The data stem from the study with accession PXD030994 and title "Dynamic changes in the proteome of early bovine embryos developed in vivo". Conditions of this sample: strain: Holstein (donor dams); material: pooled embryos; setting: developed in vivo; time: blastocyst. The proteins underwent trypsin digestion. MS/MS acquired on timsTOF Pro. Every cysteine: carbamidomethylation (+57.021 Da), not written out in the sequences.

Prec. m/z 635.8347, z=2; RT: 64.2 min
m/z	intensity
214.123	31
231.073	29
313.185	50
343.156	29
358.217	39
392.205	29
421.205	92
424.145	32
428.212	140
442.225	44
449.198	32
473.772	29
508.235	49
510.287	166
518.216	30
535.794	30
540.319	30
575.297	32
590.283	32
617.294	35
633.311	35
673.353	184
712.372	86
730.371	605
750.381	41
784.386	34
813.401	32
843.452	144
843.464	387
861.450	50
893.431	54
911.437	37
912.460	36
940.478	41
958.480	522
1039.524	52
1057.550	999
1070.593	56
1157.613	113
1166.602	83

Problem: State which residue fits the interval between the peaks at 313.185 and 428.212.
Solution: Delta = 115.027; match: aspartate (D) (residue mass 115.027).

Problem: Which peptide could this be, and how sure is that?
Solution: NVVDLGYSLYK - very high

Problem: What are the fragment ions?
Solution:
b3: 313.185
internal LGYS: 421.205
b4: 428.212
internal DLGY: 449.198
y4: 510.287
y5: 673.353
y6-H2O: 712.372
y6: 730.371
y7: 843.464
y8-H2O: 940.478
y8: 958.480
y9: 1057.550

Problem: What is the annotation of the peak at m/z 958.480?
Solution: The ion y8 accounts for m/z 958.480: the last 8 residues (DLGYSLYK), charge 1+.

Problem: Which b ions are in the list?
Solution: b3 and b4.

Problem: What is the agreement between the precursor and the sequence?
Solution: The calculated value is m/z 635.8375, and the resulting error is -4.4 ppm.

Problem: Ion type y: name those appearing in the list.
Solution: y4, y5, y6, y7, y8 and y9.